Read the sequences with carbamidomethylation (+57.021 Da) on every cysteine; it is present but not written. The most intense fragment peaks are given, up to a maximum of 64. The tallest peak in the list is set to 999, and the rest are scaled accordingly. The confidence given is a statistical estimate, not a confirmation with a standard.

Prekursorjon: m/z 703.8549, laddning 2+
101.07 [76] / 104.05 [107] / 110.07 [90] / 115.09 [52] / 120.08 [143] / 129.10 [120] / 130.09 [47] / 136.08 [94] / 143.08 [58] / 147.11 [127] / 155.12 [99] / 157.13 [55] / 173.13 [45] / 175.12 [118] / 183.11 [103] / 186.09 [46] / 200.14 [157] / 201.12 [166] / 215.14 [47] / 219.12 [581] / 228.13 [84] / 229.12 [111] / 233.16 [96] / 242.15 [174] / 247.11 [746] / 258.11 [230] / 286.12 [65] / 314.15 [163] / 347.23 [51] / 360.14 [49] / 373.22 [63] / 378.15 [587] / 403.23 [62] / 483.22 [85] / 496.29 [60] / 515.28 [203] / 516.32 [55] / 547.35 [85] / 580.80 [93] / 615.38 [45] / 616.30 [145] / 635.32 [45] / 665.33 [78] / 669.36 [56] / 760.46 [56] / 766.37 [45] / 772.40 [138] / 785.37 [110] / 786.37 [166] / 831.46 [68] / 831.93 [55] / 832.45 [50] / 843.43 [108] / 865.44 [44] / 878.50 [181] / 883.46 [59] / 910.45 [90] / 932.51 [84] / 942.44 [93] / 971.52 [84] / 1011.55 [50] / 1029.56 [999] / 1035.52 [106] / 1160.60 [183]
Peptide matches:
* M[Oxidation]VMPGDNVSITVK [99%]
PTMs: oxidation on M1; Monoisotopic mass: 1405.6945 Da; Share of listed intensity explained: 57%; Protein: Elongation factor Tu (tuf1, Q0K5Z9); Protein positions: 352-364; Order not shown by the fragments: M1-V2, G5-D6, N7-V8, S9-I10, T11-V12
Peak annotations:
101.07 [76] ? / 104.05 [107] imm M / 110.07 [90] ? / 115.09 [52] ? / 120.08 [143] ? / 129.10 [120] y1-H2O / 130.09 [47] y1-NH3 / 136.08 [94] ? / 143.08 [58] ? / 147.11 [127] y1 / 155.12 [99] ? / 157.13 [55] ? / 173.13 [45] int. SI-CO / 175.12 [118] ? / 183.11 [103] b2-CH4SO / 186.09 [46] ? / 200.14 [157] ? / 201.12 [166] int. SI / 215.14 [47] int. IT / 219.12 [581] a2 / 228.13 [84] ? / 229.12 [111] ? / 233.16 [96] ? / 242.15 [174] ? / 247.11 [746] b2 / 258.11 [230] ? / 286.12 [65] int. MPG / 314.15 [163] b3-CH4SO / 347.23 [51] y3 / 360.14 [49] b3-H2O / 373.22 [63] ? / 378.15 [587] b3 / 403.23 [62] ? / 483.22 [85] int. PGDNV / 496.29 [60] ? / 515.28 [203] y10^2+ / 516.32 [55] ? / 547.35 [85] y5 / 580.80 [93] y11^2+ / 615.38 [45] ? / 616.30 [145] ? / 635.32 [45] ? / 665.33 [78] ? / 669.36 [56] ? / 760.46 [56] y7 / 766.37 [45] ? / 772.40 [138] ? / 785.37 [110] ? / 786.37 [166] ? / 831.46 [68] ? / 831.93 [55] ? / 832.45 [50] ? / 843.43 [108] ? / 865.44 [44] ? / 878.50 [181] ? / 883.46 [59] ? / 910.45 [90] ? / 932.51 [84] y9 / 942.44 [93] ? / 971.52 [84] ? / 1011.55 [50] y10-H2O / 1029.56 [999] y10 / 1035.52 [106] ? / 1160.60 [183] y11

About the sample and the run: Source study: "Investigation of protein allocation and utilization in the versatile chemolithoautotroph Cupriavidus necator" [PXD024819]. Source species: Cupriavidus necator H16. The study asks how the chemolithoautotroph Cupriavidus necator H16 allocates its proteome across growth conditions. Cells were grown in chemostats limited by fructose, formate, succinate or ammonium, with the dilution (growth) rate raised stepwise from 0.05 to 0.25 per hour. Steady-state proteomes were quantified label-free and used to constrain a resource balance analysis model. Sample details: strain: H16 (DSM 428); genome: GCA_000009285.2; material: whole cells; setting: chemostat steady state; medium: minimal medium, ammonium limitation (fructose carbon source); dilution rate: 0.20 per hour. The digest was prepared with trypsin. Precursors were fragmented using HCD; instrument: Q Exactive HF.